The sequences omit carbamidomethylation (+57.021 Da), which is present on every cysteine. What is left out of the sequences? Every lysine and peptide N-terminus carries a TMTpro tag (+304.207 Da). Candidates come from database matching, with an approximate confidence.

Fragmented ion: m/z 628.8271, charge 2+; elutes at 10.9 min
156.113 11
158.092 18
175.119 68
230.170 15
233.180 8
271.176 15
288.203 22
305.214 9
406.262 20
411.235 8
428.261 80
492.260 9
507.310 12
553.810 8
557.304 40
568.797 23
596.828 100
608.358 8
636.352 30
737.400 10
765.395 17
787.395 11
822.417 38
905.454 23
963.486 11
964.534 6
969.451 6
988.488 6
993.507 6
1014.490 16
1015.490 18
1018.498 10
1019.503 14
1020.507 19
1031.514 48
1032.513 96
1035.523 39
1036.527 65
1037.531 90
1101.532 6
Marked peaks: 175.119 = y1 +R | 288.203 = y2 +I | 492.260 = y4 +GM[+15.9949] | 406.262 = b1 +T | 507.310 = b2 +T | 636.352 = b3 +E | 765.395 = b4 +E | 822.417 = b5 +G | 969.451 = b6 +M[+15.9949] | 158.092 = y1-17 | 271.176 = y2-17 | 428.261 = y4-64 | 557.304 = y5-64 | 787.395 = y7-64 | 905.454 = b6-64 | 608.358 = a3 | 737.400 = a4 | 596.828 = p-64^2+ | 305.214 = cleaved tag
Proposed peptides:
1. TTEEGM[+15.9949]IR, probability 99%
Modified residues: oxidation on M6; Formula: C45[13C]7H90N12[15N]2O19S; Calculated mass: 1255.6403 Da; Precursor error: -0.5 ppm; Intensity explained: 51%; Bond coverage: 7 of 7; Precursor neutral mass: 1255.640 Da; Order not fixed by the main ion series: none

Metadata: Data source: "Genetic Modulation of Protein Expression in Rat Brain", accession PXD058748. Species sampled: Rattus norvegicus. Sample details: material: whole brain. Protein cleavage by trypsin. Instrument and fragmentation method: Orbitrap Fusion, HCD.